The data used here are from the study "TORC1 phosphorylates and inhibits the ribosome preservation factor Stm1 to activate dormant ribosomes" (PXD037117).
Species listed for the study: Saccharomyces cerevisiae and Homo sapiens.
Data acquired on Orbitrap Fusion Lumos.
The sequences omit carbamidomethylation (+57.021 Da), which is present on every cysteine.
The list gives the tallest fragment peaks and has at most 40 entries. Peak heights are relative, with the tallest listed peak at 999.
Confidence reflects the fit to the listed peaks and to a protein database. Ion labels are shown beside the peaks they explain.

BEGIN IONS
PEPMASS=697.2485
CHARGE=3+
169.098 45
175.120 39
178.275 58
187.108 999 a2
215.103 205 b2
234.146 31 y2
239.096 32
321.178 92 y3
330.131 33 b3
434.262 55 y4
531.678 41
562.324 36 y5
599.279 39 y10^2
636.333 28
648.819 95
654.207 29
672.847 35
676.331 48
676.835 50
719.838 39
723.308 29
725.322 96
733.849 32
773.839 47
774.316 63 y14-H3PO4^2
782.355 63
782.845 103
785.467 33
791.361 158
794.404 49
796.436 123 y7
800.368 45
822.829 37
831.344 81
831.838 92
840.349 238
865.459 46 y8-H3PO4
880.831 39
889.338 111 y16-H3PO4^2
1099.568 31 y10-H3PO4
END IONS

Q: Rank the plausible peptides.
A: DVDDGS[Phospho]GS[Phospho]PHS[Phospho]PHQLSSK
Conf.: 99%

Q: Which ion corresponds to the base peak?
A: That peak, m/z 187.108, is a2: the first 2 residues (DV), charge 1+, minus CO.

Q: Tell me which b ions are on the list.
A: b2 and b3.

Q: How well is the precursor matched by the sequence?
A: By calculation the m/z is 697.2482, which means an error of +0.4 ppm.